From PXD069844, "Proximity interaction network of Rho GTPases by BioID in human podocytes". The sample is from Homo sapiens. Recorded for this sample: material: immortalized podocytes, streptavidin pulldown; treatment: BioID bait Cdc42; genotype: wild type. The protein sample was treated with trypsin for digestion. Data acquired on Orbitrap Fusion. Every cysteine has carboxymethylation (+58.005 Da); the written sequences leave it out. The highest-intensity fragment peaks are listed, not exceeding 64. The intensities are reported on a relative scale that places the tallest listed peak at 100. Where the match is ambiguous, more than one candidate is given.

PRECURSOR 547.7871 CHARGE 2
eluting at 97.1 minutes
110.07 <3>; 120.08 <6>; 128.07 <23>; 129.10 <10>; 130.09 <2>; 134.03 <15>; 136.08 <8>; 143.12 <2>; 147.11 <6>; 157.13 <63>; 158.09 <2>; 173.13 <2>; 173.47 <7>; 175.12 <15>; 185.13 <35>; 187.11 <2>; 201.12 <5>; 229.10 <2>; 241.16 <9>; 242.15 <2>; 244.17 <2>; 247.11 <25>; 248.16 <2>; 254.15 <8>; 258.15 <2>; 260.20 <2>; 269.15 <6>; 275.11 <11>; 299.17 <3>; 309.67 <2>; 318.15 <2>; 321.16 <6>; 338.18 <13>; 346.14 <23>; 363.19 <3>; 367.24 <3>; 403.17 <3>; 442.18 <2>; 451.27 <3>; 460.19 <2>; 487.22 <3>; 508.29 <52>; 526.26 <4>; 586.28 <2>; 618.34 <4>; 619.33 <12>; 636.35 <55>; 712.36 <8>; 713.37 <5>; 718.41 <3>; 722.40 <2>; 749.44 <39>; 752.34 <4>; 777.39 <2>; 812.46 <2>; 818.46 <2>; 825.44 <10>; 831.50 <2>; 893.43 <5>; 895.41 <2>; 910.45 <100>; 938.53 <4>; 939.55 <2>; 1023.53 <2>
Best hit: ALCLQGIYR (high, 99%)
Modifications: only the fixed ones; Mass error: +0.6 ppm; Share of listed intensity explained: 72%; Bonds covered: 8 of 8; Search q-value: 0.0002; Protein: Rho GTPase-activating protein 29 (ARHGAP29, Q52LW3); Position in protein: 699-707; Precursor neutral mass: 1093.560 Da; Residues the ladder does not order: none
Peak annotations:
110.07 <3> [n/a]; 120.08 <6> [n/a]; 128.07 <23> [n/a]; 129.10 <10> [n/a]; 130.09 <2> [n/a]; 134.03 <15> [n/a]; 136.08 <8> [immonium Y]; 143.12 <2> [n/a]; 147.11 <6> [n/a]; 157.13 <63> [a2]; 158.09 <2> [y1-17]; 173.13 <2> [n/a]; 173.47 <7> [n/a]; 175.12 <15> [y1]; 185.13 <35> [b2]; 187.11 <2> [n/a]; 201.12 <5> [n/a]; 229.10 <2> [n/a]; 241.16 <9> [n/a]; 242.15 <2> [int LQ]; 244.17 <2> [n/a]; 247.11 <25> [int LC-28]; 248.16 <2> [n/a]; 254.15 <8> [n/a]; 258.15 <2> [n/a]; 260.20 <2> [n/a]; 269.15 <6> [n/a]; 275.11 <11> [int LC]; 299.17 <3> [int LQG]; 309.67 <2> [n/a]; 318.15 <2> [a3]; 321.16 <6> [y2-17]; 338.18 <13> [y2]; 346.14 <23> [b3]; 363.19 <3> [n/a]; 367.24 <3> [n/a]; 403.17 <3> [int CLQ]; 442.18 <2> [n/a]; 451.27 <3> [y3]; 460.19 <2> [int CLQG]; 487.22 <3> [n/a]; 508.29 <52> [y4]; 526.26 <4> [n/a]; 586.28 <2> [n/a]; 618.34 <4> [n/a]; 619.33 <12> [y5-17]; 636.35 <55> [y5]; 712.36 <8> [n/a]; 713.37 <5> [n/a]; 718.41 <3> [n/a]; 722.40 <2> [n/a]; 749.44 <39> [y6]; 752.34 <4> [n/a]; 777.39 <2> [n/a]; 812.46 <2> [n/a]; 818.46 <2> [n/a]; 825.44 <10> [n/a]; 831.50 <2> [n/a]; 893.43 <5> [y7-17]; 895.41 <2> [n/a]; 910.45 <100> [y7]; 938.53 <4> [n/a]; 939.55 <2> [n/a]; 1023.53 <2> [y8]